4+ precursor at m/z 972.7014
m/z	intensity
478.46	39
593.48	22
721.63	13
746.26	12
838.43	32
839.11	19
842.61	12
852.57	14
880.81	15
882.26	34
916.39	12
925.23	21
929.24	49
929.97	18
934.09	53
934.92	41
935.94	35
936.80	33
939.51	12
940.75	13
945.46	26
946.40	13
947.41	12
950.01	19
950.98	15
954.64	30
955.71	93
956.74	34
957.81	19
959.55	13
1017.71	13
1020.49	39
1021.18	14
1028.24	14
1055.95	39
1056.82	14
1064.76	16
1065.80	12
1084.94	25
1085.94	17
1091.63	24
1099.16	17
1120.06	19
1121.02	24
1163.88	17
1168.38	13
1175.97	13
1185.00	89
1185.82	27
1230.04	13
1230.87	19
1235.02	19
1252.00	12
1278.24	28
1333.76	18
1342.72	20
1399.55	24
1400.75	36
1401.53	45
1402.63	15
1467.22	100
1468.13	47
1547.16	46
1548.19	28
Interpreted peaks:
593.48	y5
721.63	y6
955.71	y8
478.46	y8++
839.11	y14++
1020.49	y17++
1055.95	y18++
1185.00	y20++
1235.02	y21++
1278.24	y22++
852.57	y22+++
1342.72	y23++
1399.55	y24++
1168.38	y31+++
1091.63	b11
925.23	b18++
1467.22	b27++
1400.75	b26-H2O++
1333.76	b13 or y23-H2O++
956.74	y8 isotope
Ranked matches:
1) AKGEEESSSSVLESVEEAEFSGQ[Deamidated]HPWDPHKPSFSR: 0.50
2) AKGEEESSSSVLESVEEAEFSGQHPWDPHKPSFSR picked at isotope +1: 0.10
The extra dalton could be deamidation or an isotope peak.

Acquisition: The sample is from Selaginella moellendorffii. The sample: run type: fraction series; material: green tissue; extract: native protein extract, size exclusion chromatography; fraction: SEC fraction 26. The digestion used trypsin. The experiment used Orbitrap Fusion Lumos as its mass spectrometer. Fragment masses are of low resolution, good to about 0.5 m/z.